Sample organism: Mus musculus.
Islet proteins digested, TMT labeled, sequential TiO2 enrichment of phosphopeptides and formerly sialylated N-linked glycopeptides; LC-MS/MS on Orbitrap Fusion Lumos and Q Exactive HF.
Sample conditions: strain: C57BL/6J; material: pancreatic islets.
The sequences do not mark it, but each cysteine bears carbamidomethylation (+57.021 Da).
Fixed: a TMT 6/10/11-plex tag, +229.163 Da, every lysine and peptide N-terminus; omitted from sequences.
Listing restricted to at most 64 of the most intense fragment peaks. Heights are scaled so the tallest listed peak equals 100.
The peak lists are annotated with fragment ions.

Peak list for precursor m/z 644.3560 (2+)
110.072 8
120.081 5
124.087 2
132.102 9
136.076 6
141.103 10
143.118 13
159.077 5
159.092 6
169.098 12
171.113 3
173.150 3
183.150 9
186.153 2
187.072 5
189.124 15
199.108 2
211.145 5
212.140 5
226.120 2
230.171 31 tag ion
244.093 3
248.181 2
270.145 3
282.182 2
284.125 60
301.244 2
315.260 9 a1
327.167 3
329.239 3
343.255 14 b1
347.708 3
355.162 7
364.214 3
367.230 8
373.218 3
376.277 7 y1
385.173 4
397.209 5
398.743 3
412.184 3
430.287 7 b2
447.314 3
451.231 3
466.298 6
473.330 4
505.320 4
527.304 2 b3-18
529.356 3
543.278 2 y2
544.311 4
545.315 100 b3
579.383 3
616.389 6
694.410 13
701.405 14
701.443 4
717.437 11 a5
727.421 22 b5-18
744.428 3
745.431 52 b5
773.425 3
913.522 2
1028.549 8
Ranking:
#1 ISDTVS[Phospho]K (fairly confident)
#2 ISDT[Phospho]VSK (doubtful)
The peaks do not settle the modification site.
Theoretical neutral mass: 1286.6889 Da
Error: +6.6 ppm
Share of listed intensity explained: 44%
Bond coverage: 5 of 6
Neutral mass: 1286.697 Da